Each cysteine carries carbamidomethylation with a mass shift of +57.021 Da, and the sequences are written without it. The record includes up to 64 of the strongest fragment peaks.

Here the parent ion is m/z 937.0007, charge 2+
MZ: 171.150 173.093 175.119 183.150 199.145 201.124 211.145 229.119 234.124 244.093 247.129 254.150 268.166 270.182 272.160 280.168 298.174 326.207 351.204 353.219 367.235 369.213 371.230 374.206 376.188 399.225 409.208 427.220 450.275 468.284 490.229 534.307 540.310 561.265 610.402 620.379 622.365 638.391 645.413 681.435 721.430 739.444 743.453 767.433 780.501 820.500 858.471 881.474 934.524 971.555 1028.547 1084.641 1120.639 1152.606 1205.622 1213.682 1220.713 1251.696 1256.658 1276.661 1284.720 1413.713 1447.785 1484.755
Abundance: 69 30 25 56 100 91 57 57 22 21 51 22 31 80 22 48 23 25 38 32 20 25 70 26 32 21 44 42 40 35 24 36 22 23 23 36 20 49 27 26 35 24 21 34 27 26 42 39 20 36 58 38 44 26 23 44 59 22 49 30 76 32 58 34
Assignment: VVATPGLTVGLENFLDLD
Est. probability: 0.90
Mods: none
Explained intensity: 38%
Bonds covered: 8 of 17
Organism: Streptomyces rimosus
Observed mass: 1871.987 Da
Order taken from the database: G6-L7, V9-N13, F14-D16, L17-D18
Annotation: 199.145 = b2, 270.182 = b3, 371.230 = b4, 171.150 = a2, 229.119 = y2-H2O, 247.129 = y2, 638.391 = b7, 450.275 = b5-H2O, 620.379 = b7-H2O, 468.284 = b5, 721.430 = b8-H2O, 1484.755 = y14-H2O, 376.188 = int. FLD, 353.219 = b4-H2O, 268.166 = int. PGL, 820.500 = b9-H2O, 369.213 = int. VATP, 490.229 = int. NFLD, 739.444 = b8, 254.150 = int. VAT-H2O, 1251.696 = b13, 272.160 = int. VAT, 399.225 = int. VGLE

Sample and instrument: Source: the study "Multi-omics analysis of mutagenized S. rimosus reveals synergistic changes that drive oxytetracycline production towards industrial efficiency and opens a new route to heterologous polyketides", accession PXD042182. Material from Streptomyces rimosus subsp. rimosus was analysed. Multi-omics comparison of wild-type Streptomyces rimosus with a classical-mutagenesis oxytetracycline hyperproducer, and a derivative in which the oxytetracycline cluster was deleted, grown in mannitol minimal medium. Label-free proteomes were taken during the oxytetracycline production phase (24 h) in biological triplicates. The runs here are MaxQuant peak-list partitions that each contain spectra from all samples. Recorded for this sample: material: cells. Proteolytic enzyme: trypsin. Source instrument: Q Exactive HF. Charge deconvolution was applied to those fragments whose charge was readable.